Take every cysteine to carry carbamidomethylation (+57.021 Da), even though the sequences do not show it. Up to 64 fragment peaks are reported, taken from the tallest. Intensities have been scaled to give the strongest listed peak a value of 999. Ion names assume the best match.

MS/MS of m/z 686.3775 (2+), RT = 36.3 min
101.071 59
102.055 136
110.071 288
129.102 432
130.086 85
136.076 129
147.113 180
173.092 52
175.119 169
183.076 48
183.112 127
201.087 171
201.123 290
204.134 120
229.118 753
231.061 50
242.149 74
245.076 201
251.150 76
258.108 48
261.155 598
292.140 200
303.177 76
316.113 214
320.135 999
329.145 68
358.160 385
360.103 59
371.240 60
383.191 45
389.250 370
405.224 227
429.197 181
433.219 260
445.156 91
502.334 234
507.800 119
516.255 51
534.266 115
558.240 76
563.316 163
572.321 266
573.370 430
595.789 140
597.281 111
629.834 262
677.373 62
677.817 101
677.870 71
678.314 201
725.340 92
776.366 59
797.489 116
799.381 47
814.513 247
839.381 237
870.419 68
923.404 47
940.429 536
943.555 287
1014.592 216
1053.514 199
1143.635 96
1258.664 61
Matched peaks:
y1 +K: 147.113
y2 +G: 204.134
y3 +G: 261.155
y4 +K: 389.250
y5 +L: 502.334
y6 +A: 573.370
y8 +QI: 814.513
y9 +E: 943.555
y10 +A: 1014.592
y10²⁺: 507.800
y11 +E: 1143.635
y11²⁺: 572.321
y12 +D: 1258.664
y12²⁺: 629.834
b2 +LD: 229.118
b3 +E: 358.160
b4 +A: 429.197
b5 +E: 558.240
b7 +QI: 799.381
b8 +A: 870.419
y1-H2O: 129.102
y1-NH3: 130.086
y4-H2O: 371.240
y8-NH3: 797.489
y11-H2O²⁺: 563.316
a2: 201.123
precursor-H2O²⁺: 677.373
precursor-NH3²⁺: 677.870
internal EA-CO: 173.092
internal EA-H2O: 183.076
internal EA: 201.087
internal QI: 242.149
internal DE: 245.076
internal EQ: 258.108
internal DEA: 316.113
internal AEQ: 329.145
internal DEAE: 445.156
immonium Q: 101.071
immonium E: 102.055
Rank 1: LDEAEQIALKGGK
Conf.: 0.50
Could also be: LDEAEQLALKGGK (0.50)
Observed mass: 1370.740 Da

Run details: Taxonomy: Homo sapiens. Proteins were cut into peptides with trypsin. Ion dissociation was performed by HCD.